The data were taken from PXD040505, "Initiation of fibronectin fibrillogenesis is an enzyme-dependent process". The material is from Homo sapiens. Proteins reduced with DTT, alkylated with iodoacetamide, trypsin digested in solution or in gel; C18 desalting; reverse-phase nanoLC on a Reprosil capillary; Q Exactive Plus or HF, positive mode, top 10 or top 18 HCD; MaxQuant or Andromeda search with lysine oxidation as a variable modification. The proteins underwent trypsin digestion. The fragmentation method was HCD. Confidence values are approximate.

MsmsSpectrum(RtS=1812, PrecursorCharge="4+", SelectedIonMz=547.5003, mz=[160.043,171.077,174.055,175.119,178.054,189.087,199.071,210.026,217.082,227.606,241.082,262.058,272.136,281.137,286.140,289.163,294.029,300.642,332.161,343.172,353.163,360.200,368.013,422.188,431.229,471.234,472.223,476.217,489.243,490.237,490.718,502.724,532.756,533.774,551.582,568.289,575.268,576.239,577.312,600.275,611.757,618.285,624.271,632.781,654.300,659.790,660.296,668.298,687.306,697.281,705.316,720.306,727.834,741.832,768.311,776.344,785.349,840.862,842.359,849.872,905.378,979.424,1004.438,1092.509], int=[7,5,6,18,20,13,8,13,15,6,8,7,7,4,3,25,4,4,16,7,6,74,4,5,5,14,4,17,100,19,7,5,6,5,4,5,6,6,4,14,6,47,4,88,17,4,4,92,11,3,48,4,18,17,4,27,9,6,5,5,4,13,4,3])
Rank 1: IW[+31.9898]VHNC[+57.0215]HIGDAFSEEANR
P(correct): 90%
Modified residues: dioxidation on W2 and carbamidomethylation on C6 | Calculated monoisotopic mass: 2185.9599 Da | Error: +5.5 ppm | Matched intensity: 77% | Bonds covered: 15 of 17 | Taxon: Homo sapiens | Precursor neutral mass: 2185.972 Da
Matched peaks:
  175.119 y1+
  289.163 y2+
  360.200 y3+
  489.243 y4+
  618.285 y5+
  705.316 y6+
  353.163 y6++
  332.161 b2+
  431.229 b3+
  568.289 b4+
  842.359 b6+
  979.424 b7+
  1092.509 b8+
  575.268 b9++
  632.781 b10++
  422.188 b10+++
  668.298 b11++
  741.832 b12++
  785.349 b13++
  849.872 b14++
  272.136 y2-NH3+
  343.172 y3-NH3+
  471.234 y4-H2O+
  600.275 y5-H2O+
  300.642 y5-H2O++
  687.306 y6-H2O+
  624.271 b10-NH3++
  659.790 b11-NH3++
  776.344 b13-H2O++
  840.862 b14-H2O++
  189.087 int. SE-CO
  199.071 int. SE-H2O
  217.082 int. SE
  286.140 int. IGD
  660.296 b11-NH3++ isotope